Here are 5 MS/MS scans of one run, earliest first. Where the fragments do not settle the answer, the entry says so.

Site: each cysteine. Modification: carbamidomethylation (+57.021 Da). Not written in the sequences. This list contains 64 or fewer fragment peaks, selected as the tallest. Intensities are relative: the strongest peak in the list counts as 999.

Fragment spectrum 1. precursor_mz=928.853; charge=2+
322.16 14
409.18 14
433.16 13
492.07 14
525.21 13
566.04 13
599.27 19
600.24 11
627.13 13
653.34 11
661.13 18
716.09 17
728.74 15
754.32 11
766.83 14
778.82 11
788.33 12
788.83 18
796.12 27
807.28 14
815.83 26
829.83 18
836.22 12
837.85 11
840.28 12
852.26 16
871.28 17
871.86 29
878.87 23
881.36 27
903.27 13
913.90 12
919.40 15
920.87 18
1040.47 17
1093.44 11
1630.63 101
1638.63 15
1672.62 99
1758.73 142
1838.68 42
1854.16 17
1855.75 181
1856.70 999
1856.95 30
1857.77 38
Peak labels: y15 1672.62, b3 322.16, b4 409.18, y9-H3PO4 919.40, precursor 1856.70
Rank 1: SPHSDVGCSS(ph)DEDGTVK
Estimated probability: 0.35
Could also be: SPHSDVGCS(ph)SDEDGTVK - 0.30; SPHSDVGCSSDEDGT(ph)VK - 0.20
Source protein: Inactive tyrosine-protein kinase transmembrane receptor ROR1 (ROR1, Q01973); Species: Homo sapiens

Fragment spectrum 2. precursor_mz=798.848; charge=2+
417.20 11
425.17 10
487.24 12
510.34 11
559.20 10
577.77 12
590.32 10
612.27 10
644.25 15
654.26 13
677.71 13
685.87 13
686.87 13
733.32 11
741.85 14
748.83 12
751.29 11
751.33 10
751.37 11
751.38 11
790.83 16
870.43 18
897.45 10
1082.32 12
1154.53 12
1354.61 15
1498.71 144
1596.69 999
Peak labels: y10 1154.53, y10++ 577.77, y8-H3PO4 870.43, b4-H2O 425.17, precursor 1596.69
Rank 1: (pyro)-QTETSVNASRS(ph)PEK
Estimated probability: 0.50
Could also be: (pyro)-QTETSVNAS(ph)RSPEK - 0.10

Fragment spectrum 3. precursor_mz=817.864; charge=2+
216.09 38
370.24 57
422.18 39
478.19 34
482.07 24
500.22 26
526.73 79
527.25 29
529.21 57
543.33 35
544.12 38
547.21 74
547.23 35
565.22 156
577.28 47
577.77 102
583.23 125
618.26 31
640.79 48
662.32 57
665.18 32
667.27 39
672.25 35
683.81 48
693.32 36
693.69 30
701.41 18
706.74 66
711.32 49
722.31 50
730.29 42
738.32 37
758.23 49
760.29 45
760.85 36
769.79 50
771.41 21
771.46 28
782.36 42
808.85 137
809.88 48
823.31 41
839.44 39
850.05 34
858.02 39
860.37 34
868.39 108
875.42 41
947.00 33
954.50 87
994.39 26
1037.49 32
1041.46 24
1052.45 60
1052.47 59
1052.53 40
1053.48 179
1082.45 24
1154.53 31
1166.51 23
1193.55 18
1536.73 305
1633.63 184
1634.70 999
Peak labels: y5 543.33, y8 868.39, y10 1052.47, y10++ 526.73, y11++ 577.28, b6 583.23, y10-H3PO4 954.50, y13-NH3++ 640.79, y14-H2O++ 683.81, b6-H2O 565.22, b11-H3PO4 994.39, precursor-H2O++ 808.85, precursor 1634.70
Rank 1: YSSSGTPSSAS(ph)PALSR
Estimated probability: 0.55
Could also be: YSSSGTPSSASPALS(ph)R - 0.25; YSSSGTPSS(ph)ASPALSR - 0.10
Source protein: Nuclear factor of activated T-cells, cytoplasmic 4 (NFATC4, Q14934); Species: Homo sapiens

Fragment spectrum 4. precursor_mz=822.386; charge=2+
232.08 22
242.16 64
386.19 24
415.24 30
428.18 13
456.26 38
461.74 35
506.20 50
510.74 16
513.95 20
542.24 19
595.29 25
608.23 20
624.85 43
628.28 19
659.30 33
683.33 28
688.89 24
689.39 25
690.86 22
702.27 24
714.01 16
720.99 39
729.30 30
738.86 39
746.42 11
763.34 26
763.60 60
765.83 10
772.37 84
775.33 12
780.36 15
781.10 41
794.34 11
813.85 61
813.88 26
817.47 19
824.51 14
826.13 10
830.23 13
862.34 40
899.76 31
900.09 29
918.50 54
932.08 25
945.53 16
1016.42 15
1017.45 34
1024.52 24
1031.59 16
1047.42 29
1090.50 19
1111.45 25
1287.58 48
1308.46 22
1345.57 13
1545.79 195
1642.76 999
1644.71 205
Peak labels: y6 689.39, y7 746.42, y8 817.47, y9 918.50, y10 1031.59, b4-H3PO4 428.18, precursor-NH3++ 813.88
Rank 1: S(ph)TQESLTAGGTDLKR
Estimated probability: 0.65
Could also be: ST(ph)QESLTAGGTDLKR - 0.10; STQES(ph)LTAGGTDLKR - 0.10
Source protein: Leucine-rich repeat-containing protein 41 (LRRC41, Q15345); Species: Homo sapiens

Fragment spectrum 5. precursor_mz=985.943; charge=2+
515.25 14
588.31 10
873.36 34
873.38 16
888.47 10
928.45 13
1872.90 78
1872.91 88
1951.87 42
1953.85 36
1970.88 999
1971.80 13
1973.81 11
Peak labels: y4 515.25, y14++ 873.38, precursor 1970.88
Rank 1: KPSGS(ph)PDLWKLS(ph)PDQR
Estimated probability: 0.40
Could also be: KPS(ph)GSPDLWKLS(ph)PDQR - 0.15

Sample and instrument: Organism of origin: Homo sapiens. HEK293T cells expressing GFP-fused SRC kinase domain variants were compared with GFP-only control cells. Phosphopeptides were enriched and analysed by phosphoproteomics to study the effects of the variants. Proteins were cut into peptides with trypsin.